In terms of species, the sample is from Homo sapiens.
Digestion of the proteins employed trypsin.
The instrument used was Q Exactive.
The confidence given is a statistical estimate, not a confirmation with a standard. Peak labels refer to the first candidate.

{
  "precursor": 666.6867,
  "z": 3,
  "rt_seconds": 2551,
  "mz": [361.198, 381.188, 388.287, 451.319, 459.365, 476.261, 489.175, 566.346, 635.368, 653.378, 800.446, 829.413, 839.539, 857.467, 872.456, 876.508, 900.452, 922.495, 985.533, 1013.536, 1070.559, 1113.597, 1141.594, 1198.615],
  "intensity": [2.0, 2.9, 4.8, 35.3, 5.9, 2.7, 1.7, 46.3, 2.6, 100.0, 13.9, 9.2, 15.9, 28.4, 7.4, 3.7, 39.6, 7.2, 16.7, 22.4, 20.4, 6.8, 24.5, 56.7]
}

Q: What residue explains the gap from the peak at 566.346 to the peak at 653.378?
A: The residue mass of serine (S) is 87.032, which matches the gap of 87.032.

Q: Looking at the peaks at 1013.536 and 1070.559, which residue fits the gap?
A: It works out to 57.023, which fits glycine (G) (residue mass 57.021).

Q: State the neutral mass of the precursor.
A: 1997.038 Da, where the mass equals 3 times (m/z − 1.00728).

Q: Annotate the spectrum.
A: 451.32: y1; 566.35: y2; 653.38: y3; 800.45: y4; 857.47: y5; 985.53: y7; 829.41: b8; 900.45: b9; 1013.54: b10; 1070.56: b11; 1141.59: b12; 1198.62: b13; 635.37: y3-H2O; 872.46: a9; 1113.60: a12

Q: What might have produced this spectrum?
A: TSNVAREAALGAGFSDK(+304.21) (fairly high, 90%)

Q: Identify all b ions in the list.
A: b8, b9, b10, b11, b12 and b13.